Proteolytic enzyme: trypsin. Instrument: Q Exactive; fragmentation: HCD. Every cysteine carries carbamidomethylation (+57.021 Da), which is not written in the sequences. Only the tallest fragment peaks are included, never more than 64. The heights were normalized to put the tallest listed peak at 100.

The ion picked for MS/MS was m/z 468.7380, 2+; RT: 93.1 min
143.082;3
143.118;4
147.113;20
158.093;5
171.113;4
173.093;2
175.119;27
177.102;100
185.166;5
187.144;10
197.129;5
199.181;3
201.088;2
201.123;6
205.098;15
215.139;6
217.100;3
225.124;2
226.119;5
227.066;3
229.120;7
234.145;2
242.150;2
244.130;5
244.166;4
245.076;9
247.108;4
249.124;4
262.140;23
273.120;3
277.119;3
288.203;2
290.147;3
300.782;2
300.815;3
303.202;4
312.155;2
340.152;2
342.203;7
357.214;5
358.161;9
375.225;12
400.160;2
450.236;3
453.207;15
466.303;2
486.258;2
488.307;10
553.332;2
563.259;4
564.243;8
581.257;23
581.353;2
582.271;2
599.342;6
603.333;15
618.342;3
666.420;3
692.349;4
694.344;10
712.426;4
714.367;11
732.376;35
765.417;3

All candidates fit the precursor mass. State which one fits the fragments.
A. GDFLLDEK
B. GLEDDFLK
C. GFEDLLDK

C.

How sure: near certain
Explained peaks:
mz,ion
147.113,y1
177.102,a2
201.123,int. DL-CO
205.098,b2
227.066,int. ED-H2O
229.120,int. DL
244.130,y2-H2O
245.076,int. ED
249.124,int. FE-CO
262.140,y2
277.119,int. FE
340.152,int. EDL-H2O
342.203,int. DLL
357.214,y3-H2O
358.161,int. EDL
375.225,y3
488.307,y4
603.333,y5
714.367,y6-H2O
732.376,y6